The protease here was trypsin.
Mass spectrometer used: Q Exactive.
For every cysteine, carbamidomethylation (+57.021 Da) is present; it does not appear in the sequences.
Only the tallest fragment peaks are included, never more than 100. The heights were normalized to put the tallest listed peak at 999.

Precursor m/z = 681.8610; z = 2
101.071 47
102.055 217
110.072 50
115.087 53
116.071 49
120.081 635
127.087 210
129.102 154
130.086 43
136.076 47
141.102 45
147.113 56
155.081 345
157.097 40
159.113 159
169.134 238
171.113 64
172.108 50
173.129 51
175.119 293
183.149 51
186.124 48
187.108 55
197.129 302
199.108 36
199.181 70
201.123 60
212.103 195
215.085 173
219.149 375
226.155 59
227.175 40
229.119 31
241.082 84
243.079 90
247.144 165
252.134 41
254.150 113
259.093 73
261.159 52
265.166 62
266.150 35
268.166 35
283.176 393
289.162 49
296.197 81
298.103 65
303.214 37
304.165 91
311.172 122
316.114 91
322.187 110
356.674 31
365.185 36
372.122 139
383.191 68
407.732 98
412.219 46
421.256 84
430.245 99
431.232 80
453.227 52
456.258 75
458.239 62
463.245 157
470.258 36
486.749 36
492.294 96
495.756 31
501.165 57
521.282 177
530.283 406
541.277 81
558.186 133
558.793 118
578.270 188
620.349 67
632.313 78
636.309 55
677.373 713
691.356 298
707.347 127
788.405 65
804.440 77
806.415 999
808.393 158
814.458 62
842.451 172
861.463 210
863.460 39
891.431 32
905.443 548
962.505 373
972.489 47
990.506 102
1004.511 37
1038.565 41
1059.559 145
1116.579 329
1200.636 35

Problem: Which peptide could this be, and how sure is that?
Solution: VFGPGVEGQAVFR, probability 0.99

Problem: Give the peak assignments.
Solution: y1 175.119, y2 322.187, y3 421.256, y4 492.294, y5 620.349, y6 677.373, y7 806.415, y9 962.505, y10 1059.559, y10++ 530.283, y11 1116.579, y11++ 558.793, b2 247.144, b3 304.165, b5 458.239, y7-H2O 788.405, y10-H2O++ 521.282, a2 219.149, a5 430.245, GPG internal 212.103, PGV internal 254.150, GPGV internal 311.172, PGVE internal 383.191, immonium Q 101.071, immonium E 102.055, immonium F 120.081

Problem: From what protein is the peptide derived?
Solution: Filamin B (flnbl, A0A8C4EKW6), residues 1249 to 1261; it is shared, with other genes numbering 1.